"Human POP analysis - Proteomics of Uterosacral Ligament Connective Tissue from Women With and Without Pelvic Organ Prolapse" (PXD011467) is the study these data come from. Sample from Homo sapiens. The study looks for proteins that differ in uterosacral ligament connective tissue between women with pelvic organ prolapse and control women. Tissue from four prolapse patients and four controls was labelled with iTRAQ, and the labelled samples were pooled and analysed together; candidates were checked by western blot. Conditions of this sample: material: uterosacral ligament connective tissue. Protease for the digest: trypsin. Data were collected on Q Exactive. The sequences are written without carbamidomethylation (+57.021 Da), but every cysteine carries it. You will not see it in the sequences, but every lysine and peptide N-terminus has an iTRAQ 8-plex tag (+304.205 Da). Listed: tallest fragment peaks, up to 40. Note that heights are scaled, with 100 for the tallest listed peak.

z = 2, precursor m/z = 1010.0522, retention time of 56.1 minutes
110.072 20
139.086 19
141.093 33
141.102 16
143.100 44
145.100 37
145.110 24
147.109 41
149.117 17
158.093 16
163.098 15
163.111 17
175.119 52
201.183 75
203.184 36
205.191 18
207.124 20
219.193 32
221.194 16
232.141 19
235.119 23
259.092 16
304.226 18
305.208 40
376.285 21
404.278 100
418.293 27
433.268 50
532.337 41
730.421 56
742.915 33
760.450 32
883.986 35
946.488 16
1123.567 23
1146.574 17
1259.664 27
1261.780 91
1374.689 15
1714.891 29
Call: VQLDLAETDLSQGVAR (prob. 99%)
Modified residues: only the fixed ones; Theoretical neutral mass: 2018.0951 Da; Matched intensity: 31%; Bonds covered: 8 of 15; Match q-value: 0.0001; From protein: Extended synaptotagmin-1 (ESYT1, Q9BSJ8); Location: 1076-1091; Observed mass: 2018.090 Da; Order not fixed by the main ion series: A6-E7, T8-D9, L10-A15
Ion assignments:
158.093	y1-NH3
175.119	y1
376.285	a1
404.278	b1
532.337	b2
730.421	y7
760.450	b4
946.488	y9
1146.574	y11
1259.664	y12
1374.689	y13